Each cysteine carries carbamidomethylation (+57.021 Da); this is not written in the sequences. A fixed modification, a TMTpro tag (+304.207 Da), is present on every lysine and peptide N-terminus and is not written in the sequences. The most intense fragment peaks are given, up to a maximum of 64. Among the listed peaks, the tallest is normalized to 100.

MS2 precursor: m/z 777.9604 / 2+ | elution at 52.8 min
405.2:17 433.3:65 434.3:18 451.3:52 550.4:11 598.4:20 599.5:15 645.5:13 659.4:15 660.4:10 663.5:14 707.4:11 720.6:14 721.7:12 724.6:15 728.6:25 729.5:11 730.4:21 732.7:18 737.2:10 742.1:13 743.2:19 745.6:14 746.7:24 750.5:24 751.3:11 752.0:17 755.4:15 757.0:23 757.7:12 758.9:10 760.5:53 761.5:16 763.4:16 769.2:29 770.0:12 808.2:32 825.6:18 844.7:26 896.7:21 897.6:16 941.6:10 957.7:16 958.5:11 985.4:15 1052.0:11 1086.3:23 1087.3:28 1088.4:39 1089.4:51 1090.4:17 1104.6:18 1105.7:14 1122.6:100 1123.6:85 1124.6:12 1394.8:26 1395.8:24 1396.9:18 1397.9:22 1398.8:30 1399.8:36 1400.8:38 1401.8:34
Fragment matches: 451.3 (y1 +K), 598.4 (y2 +F), 825.6 (y5 +GGI), 896.7 (y6 +A), 1122.6 (y8 +PE), 433.3 (b1 +Q), 659.4 (b3 +PE), 730.4 (b4 +A), 957.7 (b7 +GGI), 1104.6 (b8 +F), 405.2 (a1), 769.2 (p-H2O++), 958.5 (b7 iso1), 1123.6 (y8 iso1)
Putative IDs:
  QPEAGGIFK: firm
PTMs: only the fixed ones
Elemental formula: C59[13C]14H117N13[15N]4O19
Calculated mass: 1553.9063 Da
Cleavages seen: 5 of 8
Protein match: Regucalcin (RGN, Q15493)
Protein positions: 275-283
Organism: Homo sapiens
Precursor neutral mass: 1553.906 Da

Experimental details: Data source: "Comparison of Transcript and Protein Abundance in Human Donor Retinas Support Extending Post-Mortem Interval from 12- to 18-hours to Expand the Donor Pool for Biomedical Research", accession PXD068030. The sample was obtained from Homo sapiens. Proteins were digested with trypsin. Fragmentation was carried out by CID, with Orbitrap Eclipse as the instrument. Fragment tolerance: 0.5 m/z.